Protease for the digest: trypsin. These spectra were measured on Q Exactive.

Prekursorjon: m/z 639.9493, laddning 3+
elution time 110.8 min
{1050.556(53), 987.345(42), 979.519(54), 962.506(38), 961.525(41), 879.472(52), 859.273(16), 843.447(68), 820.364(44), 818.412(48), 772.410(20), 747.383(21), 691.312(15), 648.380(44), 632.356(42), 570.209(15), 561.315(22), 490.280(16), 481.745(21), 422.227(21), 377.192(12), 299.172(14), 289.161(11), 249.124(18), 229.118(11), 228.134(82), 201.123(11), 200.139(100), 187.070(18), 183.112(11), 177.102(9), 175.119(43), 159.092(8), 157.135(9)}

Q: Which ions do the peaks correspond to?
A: y1 175.119; y3 377.192; y4 490.280; y5 561.315; y6 632.356; y7 747.383; y8 818.412; b5 570.209; b7 859.273; b9 987.345

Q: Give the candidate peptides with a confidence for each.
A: {"HTSEDEC[+57.0215]AGLADAALMAR": "firm, 99%"}

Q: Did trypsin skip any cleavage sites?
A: No, none.

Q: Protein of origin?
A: PmbA protein (pmbA, Q9HVU9), residues 101 to 118.